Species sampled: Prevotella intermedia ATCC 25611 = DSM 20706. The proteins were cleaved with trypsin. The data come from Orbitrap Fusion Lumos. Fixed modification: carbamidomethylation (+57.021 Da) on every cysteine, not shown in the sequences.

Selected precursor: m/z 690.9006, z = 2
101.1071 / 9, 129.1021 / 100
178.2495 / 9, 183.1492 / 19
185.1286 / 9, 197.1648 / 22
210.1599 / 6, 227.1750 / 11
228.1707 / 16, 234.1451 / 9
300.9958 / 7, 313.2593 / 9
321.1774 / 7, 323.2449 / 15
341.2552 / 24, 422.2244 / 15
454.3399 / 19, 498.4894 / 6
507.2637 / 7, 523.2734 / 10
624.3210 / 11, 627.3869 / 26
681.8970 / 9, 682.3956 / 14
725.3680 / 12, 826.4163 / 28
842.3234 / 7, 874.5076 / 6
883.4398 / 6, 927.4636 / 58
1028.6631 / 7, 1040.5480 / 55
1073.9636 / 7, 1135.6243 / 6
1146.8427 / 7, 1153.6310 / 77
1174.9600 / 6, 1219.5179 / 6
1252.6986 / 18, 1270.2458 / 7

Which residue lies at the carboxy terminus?
Lysine, K.

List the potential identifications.
KVILTTTTTTSSK
P(correct): 99%
Could also be: none found

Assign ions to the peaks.
101.1071 a1, 129.1021 y1-H2O, 210.1599 b2-H2O, 227.1750 internal-IL, 228.1707 b2, 234.1451 y2, 313.2593 a3, 321.1774 y3, 323.2449 b3-H2O, 341.2552 b3, 422.2244 y4, 454.3399 b4, 523.2734 y5, 624.3210 y6, 681.8970 prec-H2O++, 682.3956 prec-H2O++ isotope, 725.3680 y7, 826.4163 y8, 927.4636 y9, 1040.5480 y10, 1135.6243 y11-H2O, 1153.6310 y11, 1252.6986 y12

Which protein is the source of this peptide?
Lipoprotein (D2S45_03950, A0A3R8G7H7), residues 249 to 261; the same sequence is also encoded elsewhere (other genes: 1).